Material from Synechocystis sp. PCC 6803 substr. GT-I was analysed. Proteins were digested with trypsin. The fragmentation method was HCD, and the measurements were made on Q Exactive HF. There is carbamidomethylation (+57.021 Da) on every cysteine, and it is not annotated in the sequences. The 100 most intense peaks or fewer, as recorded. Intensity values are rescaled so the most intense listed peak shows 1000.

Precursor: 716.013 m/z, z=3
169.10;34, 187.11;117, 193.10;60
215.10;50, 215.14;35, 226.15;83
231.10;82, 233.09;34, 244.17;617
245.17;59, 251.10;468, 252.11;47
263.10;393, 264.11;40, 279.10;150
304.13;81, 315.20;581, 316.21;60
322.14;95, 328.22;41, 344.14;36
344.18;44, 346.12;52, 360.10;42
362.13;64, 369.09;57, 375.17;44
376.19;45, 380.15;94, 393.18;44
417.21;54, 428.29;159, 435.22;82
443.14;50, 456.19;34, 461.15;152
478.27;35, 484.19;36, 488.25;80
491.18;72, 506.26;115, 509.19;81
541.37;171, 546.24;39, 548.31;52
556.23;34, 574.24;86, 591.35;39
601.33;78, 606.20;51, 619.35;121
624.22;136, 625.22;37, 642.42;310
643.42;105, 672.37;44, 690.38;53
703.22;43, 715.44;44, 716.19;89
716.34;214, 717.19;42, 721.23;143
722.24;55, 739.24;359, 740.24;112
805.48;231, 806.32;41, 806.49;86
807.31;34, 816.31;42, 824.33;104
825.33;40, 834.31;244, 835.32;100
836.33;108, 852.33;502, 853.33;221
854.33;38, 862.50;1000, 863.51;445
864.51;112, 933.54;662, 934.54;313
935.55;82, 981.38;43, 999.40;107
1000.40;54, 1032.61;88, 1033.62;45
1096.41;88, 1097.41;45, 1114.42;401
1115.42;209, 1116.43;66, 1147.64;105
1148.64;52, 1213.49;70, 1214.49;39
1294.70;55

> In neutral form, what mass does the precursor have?
(m/z − 1.00728) × 3 = 2145.017 Da.

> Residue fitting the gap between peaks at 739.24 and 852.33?
The spacing of 113.09 matches leucine or isoleucine (L/I), whose residue mass is 113.08.

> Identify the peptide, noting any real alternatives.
{"N[+0.9840]YTEDDIFDVAGYTLIAPK": 0.99}

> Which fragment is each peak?
244.17 y2; 315.20 y3; 428.29 y4; 541.37 y5; 642.42 y6; 805.48 y7; 862.50 y8; 933.54 y9; 1032.61 y10; 1147.64 y11; 1294.70 y12; 279.10 b2; 380.15 b3; 509.19 b4; 624.22 b5; 739.24 b6; 852.33 b7; 999.40 b8; 1114.42 b9; 1213.49 b10; 226.15 y2-H2O; 362.13 b3-H2O; 491.18 b4-H2O; 721.23 b6-H2O; 834.31 b7-H2O; 981.38 b8-H2O; 1096.41 b9-H2O; 251.10 a2; 824.33 a7; 169.10 internal AP; 187.11 internal DV-CO; 215.10 internal DV; 215.14 internal TL; 231.10 internal TE; 263.10 internal FD; 304.13 internal GYT-H2O; 322.14 internal GYT; 328.22 internal TLI; 344.14 internal DDI; 346.12 internal TED; 360.10 internal EDD; 376.19 internal DIF; 393.18 internal AGYT; 435.22 internal GYTL; 461.15 internal TEDD; 245.17 y2 iso1; 252.11 a2 iso1; 264.11 internal FD iso1; 316.21 y3 iso1; 625.22 b5 iso1; 643.42 y6 iso1; 722.24 b6-H2O iso1; 740.24 b6 iso1; 806.49 y7 iso1; 825.33 a7 iso1; 835.32 b7-H2O iso1; 836.33 b7-H2O iso2; 853.33 b7 iso1; 854.33 b7 iso2; 863.51 y8 iso1; 864.51 y8 iso2; 934.54 y9 iso1; 935.55 y9 iso2; 1000.40 b8 iso1; 1033.62 y10 iso1; 1097.41 b9-H2O iso1; 1115.42 b9 iso1; 1116.43 b9 iso2; 1148.64 y11 iso1; 1214.49 b10 iso1

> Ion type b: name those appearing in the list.
b2, b3, b4, b5, b6, b7, b8, b9 and b10.